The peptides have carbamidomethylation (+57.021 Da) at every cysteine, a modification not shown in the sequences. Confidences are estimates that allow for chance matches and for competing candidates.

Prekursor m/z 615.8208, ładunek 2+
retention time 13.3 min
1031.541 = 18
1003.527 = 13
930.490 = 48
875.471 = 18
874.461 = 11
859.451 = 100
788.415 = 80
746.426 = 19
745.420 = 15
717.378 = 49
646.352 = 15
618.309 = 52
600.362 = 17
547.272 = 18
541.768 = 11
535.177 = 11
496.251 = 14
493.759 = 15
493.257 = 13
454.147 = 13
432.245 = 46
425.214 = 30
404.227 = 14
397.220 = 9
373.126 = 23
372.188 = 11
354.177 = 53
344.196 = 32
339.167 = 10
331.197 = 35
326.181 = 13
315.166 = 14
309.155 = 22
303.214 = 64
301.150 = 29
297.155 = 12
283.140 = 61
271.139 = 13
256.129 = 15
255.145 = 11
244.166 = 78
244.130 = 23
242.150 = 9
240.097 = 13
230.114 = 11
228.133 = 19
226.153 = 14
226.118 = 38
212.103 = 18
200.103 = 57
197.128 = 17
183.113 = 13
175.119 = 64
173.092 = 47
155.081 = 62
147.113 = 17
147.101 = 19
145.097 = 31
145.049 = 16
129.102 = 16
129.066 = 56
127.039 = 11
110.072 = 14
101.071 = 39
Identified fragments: 101.07 -> a2; 129.07 -> b2; 129.10 -> y1-H2O; 145.10 -> internal-AT-CO; 147.11 -> y1; 155.08 -> internal-AT-H2O; 173.09 -> internal-AT; 200.10 -> b3; 226.12 -> internal-AAT-H2O; 226.15 -> y2-H2O; 242.15 -> internal-AAV; 244.13 -> internal-AAT; 244.17 -> y2; 283.14 -> b4-H2O; 301.15 -> b4; 315.17 -> internal-AATA; 331.20 -> y3; 344.20 -> a5; 354.18 -> b5-H2O; 372.19 -> b5; 425.21 -> b6-H2O; 432.25 -> y4; 496.25 -> b7-H2O; 547.27 -> y5; 618.31 -> y6; 717.38 -> y7; 788.42 -> y8; 859.45 -> y9; 930.49 -> y10; 1031.54 -> y11
Putative peptide: GAATAAAVAN(deam)TSPK, 0.99
Modified residues: deamidation on N10 | Elemental formula: C51H87N15O20 | Theoretical neutral mass: 1229.6252 Da | Bond coverage: 12 of 13 | Measured neutral mass: 1229.627 Da | Residues the ladder does not order: G1-A2

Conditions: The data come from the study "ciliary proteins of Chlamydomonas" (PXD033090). Organism of origin: Chlamydomonas reinhardtii. The enzyme used for digestion was trypsin. Run on Q Exactive HF, fragmented with HCD.